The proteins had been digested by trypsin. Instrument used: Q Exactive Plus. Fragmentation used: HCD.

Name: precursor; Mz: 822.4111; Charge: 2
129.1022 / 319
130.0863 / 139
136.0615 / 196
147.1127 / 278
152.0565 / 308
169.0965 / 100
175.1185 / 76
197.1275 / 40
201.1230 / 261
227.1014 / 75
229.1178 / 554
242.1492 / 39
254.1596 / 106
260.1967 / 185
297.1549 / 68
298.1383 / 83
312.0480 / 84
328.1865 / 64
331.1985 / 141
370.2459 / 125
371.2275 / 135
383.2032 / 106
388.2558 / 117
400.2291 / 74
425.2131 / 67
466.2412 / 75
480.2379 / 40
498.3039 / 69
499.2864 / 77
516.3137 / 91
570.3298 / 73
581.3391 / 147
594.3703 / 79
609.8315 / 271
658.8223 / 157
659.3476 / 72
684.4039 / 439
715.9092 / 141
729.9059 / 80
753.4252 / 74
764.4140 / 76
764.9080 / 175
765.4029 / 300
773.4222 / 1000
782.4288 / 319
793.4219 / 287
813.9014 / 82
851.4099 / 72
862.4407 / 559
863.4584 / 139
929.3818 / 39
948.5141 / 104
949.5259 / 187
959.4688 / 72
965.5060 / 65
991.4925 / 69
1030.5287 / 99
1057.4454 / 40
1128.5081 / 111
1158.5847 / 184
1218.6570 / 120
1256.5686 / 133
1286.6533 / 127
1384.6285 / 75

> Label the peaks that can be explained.
y1-H2O = 129.10 | y1-NH3 = 130.09 | y1 = 147.11 | internal PA = 169.10 | internal VP = 197.13 | a2 = 201.12 | b2 = 229.12 | internal QL = 242.15 | internal PR = 254.16 | y2 = 260.20 | internal PAQ = 297.15 | b3 = 328.19 | y3-H2O = 370.25 | y3-NH3 = 371.23 | y3 = 388.26 | internal PAQQ = 425.21 | internal PRPD = 466.24 | y4-H2O = 498.30 | y4-NH3 = 499.29 | y4 = 516.31 | y5-NH3 = 570.33 | b5 = 581.34 | y11-H3PO4 2+ = 609.83 | y11 2+ = 658.82 | y6 = 684.40 | y13-H3PO4 2+ = 715.91 | y7-H3PO4 = 753.43 | prec-H3PO4 2+ = 773.42 | b7 = 793.42 | prec-NH3 2+ = 813.90 | y7 = 851.41 | b8-H3PO4 = 862.44 | y9-H3PO4 = 965.51 | b10-H3PO4 = 1030.53 | b10 = 1128.51 | b11-H3PO4 = 1158.58 | y11-H3PO4 = 1218.66 | b11 = 1256.57 | b12-H3PO4 = 1286.65 | b12 = 1384.63

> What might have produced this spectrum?
  DLVPRPDS(+79.97)PAQQLK: secure

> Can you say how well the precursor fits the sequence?
Calculation gives m/z 822.4113, hence an error of -0.2 ppm.